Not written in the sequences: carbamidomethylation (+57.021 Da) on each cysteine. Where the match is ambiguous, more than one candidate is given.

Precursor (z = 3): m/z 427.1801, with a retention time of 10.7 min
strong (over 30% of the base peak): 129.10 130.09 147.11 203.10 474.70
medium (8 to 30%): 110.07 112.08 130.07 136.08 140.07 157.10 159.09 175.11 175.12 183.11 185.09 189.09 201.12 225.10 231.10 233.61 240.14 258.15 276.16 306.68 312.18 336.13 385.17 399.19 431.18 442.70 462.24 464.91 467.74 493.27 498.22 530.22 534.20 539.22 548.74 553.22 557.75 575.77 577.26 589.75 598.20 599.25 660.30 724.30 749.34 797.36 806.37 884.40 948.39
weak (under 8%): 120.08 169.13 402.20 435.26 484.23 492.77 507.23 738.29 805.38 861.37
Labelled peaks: 110.07 [Imm-H], 129.10 [y1-H2O], 130.07 [y2-NH3^2], 130.09 [y1-NH3], 147.11 [y1], 159.09 [Imm-W], 175.11 [a2], 185.09 [b2-H2O], 203.10 [b2], 258.15 [y2-H2O], 276.16 [y2], 399.19 [y6-CH4SO^2], 431.18 [y6^2], 442.70 [y7-CH4SO^2], 462.24 [y3], 474.70 [y7^2], 507.23 [y8-CH4SO^2], 530.22 [y8-H2O^2], 539.22 [y8^2], 557.75 [y9-CH4SO^2], 577.26 [y4], 589.75 [y9^2], 660.30 [y5-CH4SO], 724.30 [y5], 797.36 [y6-CH4SO], 861.37 [y6], 884.40 [y7-CH4SO], 948.39 [y7]
Peptide call: TTESHM(+15.99)DWEK (very strong, 99%)
Mods: oxidation on M6 | Explained intensity: 58% | Cleavages seen: 9 of 9 | From protein: Nucleolar transcription factor 1 (UBTF, P17480) | Protein's organism: Homo sapiens | Neutral mass: 1278.518 Da

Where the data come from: organism=Homo sapiens. Sample details: strain: RPMI8226; material: myeloma cell line immunoprecipitate; genotype: transfected with HA-EZH2 plasmid; treatment: anti-HA immunoprecipitation (bait HA-EZH2); extract: anti-HA immunoprecipitate, SDS-PAGE gel band, trypsin digest. The enzyme used for digestion was trypsin. Acquired on LTQ Orbitrap with HCD.